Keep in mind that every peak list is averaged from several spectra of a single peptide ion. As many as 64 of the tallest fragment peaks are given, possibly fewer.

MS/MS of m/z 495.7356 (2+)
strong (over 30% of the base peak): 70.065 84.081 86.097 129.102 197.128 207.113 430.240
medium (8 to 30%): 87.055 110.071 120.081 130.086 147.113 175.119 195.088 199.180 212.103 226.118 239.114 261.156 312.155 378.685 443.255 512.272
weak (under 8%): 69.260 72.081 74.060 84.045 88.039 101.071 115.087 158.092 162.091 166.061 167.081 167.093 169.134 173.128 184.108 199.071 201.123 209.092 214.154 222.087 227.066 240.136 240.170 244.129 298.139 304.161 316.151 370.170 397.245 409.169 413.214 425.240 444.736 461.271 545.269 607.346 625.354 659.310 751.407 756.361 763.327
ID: SFPNDPSAR (99%)
Elemental formula: C42H63N13O15
Intensity explained: 33%
Backbone bonds with an ion: 5 of 8
Protein match: Citrate/succinate antiporter (citT, P0AE74)
Species: Escherichia coli
Peaks accounted for: 70.065 immonium P, 87.055 immonium N, 88.039 immonium D, 120.081 immonium F, 158.092 y1-NH3, 175.119 y1, 207.113 a2, 370.170 y7-NH3(2+), 378.685 y7(2+), 413.214 y4-NH3, 430.240 y4, 545.269 y5, 659.310 y6, 756.361 y7

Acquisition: Species: Escherichia coli. Dissociation method: HCD.